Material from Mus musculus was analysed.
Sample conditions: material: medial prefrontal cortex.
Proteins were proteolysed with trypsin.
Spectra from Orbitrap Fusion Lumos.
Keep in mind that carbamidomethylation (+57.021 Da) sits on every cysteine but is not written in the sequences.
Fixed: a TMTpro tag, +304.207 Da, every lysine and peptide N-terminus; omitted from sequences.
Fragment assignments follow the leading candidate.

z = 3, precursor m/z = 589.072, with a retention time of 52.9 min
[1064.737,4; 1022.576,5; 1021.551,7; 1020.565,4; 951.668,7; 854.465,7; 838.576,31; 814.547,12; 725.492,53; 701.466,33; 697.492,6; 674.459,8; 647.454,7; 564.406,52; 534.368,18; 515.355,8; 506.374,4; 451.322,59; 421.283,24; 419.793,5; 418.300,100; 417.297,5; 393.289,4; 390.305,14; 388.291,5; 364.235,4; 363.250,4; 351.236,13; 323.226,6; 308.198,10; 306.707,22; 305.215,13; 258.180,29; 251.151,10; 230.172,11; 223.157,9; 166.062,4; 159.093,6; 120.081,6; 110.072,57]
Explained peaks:
b(1)	418.300
y(1)	451.322
immonium H	110.072
b(4)	725.492
y(2)	564.406
y(3)	701.466
b(5)	838.576
internal PPIL	421.283
internal PPILI	534.368
a(1)	390.305
y(3) 2+	351.236
whole tag	305.215
y(4)	814.547
internal IH	251.151
internal PPI	308.198
internal IH-CO	223.157
y(9) 2+	674.459
b(2)	515.355
b(6)	951.668
internal PPILII	647.454
a(4)	697.492
internal IIH	364.235
b(7)	1064.737
Plausible peptides: {"LPPILIIHLK": "almost certain, 99%"}
PTMs: only the fixed ones; Formula: C74[13C]14H151N15[15N]4O17; Calculated monoisotopic mass: 1764.1886 Da; Explained intensity: 80%; Protein: Ubiquitin carboxyl-terminal hydrolase 32 (Usp32, F8VPZ3); Organism: Mus musculus; Precursor neutral mass: 1764.194 Da; Order taken from the database: P3-I4